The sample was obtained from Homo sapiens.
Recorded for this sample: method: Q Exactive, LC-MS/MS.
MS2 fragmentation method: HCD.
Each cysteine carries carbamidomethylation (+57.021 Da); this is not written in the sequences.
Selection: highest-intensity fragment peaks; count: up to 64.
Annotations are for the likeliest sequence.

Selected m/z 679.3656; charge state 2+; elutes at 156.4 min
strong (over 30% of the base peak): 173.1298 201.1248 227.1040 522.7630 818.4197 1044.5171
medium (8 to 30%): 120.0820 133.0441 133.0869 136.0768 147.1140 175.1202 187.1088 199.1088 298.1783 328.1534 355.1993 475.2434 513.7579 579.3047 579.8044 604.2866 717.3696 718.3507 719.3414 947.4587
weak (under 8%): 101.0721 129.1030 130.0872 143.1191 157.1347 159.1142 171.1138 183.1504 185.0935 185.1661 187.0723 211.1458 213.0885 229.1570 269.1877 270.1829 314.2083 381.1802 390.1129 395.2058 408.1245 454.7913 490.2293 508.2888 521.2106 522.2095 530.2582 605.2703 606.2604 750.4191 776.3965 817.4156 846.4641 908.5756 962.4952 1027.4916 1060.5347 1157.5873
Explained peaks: 175.1202 y1 +R, 475.2434 y3 +NW, 604.2866 y4 +E, 717.3696 y5 +L, 818.4197 y6 +T, 947.4587 y7 +E, 1044.5171 y8 +P, 522.7630 y8 2+, 1157.5873 y9 +L, 579.3047 y9 2+, 201.1248 b2 +SL, 314.2083 b3 +L, 1027.4916 y8-NH3, 513.7579 y8-H2O 2+, 173.1298 a2, 183.1504 int LP-CO, 199.1088 int PE-CO, 211.1458 int LP, 227.1040 int PE, 328.1534 int PET, 579.8044 y9 2+ 13C
Ranking:
1. SLLPETLENWR, very strong
Matched intensity: 68%